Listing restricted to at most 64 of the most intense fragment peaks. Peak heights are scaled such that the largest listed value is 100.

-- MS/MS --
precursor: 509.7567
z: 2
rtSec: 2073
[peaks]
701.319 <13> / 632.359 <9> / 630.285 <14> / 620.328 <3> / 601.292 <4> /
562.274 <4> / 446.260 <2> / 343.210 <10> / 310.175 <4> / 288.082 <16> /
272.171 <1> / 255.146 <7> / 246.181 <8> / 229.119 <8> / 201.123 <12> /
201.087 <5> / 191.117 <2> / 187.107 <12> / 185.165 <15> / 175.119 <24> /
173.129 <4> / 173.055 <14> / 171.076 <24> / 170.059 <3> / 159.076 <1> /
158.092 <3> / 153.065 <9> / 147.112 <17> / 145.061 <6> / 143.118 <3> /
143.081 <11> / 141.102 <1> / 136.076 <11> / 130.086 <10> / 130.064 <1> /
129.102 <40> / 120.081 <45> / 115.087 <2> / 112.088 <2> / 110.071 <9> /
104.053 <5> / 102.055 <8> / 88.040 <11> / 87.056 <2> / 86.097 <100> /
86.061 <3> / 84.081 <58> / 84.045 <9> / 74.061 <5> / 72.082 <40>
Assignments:
| m/z | ion |
|---|---|
| 147.112 | y1 |
| 246.181 | y2 |
| 446.260 | y4 |
| 632.359 | y6 |
| 173.055 | b2 |
| 288.082 | b3 |
| 129.102 | y1-H2O |
| 130.086 | y1-NH3 |
| 88.040 | a1 |
| 145.061 | a2 |
| 72.082 | Imm-V |
| 84.045 | Imm-E-H2O |
| 84.081 | Imm-K-NH3 |
| 102.055 | Imm-E |
Peptide: DGDVSVAEVK, 0.99
Monoisotopic mass: 1017.4979 Da | Error: +1.0 ppm | Cleavages seen: 6 of 9 | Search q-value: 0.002 | Measured neutral mass: 1017.499 Da

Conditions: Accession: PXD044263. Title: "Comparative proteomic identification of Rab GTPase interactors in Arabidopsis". Species sampled: Arabidopsis thaliana. Digestion was done with trypsin. Tandem mass spectra were obtained on Q Exactive.